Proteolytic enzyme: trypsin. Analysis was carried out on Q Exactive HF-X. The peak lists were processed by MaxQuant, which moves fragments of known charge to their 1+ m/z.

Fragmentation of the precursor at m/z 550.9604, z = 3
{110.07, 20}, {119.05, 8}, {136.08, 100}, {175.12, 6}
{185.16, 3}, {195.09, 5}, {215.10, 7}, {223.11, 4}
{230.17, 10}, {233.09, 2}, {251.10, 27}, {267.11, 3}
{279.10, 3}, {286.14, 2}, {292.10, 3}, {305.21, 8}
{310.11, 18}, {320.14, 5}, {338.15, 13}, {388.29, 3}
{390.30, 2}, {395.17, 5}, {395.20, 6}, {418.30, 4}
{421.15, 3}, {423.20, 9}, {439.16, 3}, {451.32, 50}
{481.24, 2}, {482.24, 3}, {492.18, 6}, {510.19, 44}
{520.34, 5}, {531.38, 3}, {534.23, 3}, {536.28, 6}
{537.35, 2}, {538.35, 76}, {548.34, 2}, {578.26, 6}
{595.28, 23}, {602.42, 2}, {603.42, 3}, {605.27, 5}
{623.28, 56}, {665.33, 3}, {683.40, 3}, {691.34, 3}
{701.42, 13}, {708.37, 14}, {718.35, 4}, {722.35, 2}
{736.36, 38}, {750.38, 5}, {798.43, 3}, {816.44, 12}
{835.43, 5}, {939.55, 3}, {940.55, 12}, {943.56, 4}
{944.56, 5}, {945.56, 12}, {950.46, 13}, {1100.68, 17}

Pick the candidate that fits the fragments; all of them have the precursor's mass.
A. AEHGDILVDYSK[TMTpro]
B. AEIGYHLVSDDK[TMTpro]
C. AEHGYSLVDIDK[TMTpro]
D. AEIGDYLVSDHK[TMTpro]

Option A.

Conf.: near certain
Labelled peaks:
136.08,Imm-Y
538.35,y2
623.28,b6
451.32,y1
510.19,b5
736.36,b7
251.10,internal YS
595.28,a6
110.07,Imm-H
310.11,internal HGD
708.37,a7
701.42,y3
950.46,b9
338.15,b3
816.44,y4
423.20,internal HGDI
305.21,intact tag
215.10,internal VD
492.18,b5-H2O
605.27,b6-H2O
320.14,b3-H2O
835.43,b8
395.17,b4
195.09,internal HG
520.34,y2-H2O
718.35,b7-H2O
223.11,internal YS-CO
798.43,y4-H2O
439.16,internal EHGD
279.10,internal DY
683.40,y3-H2O
267.11,internal EH
286.14,internal GDI
233.09,internal YS-H2O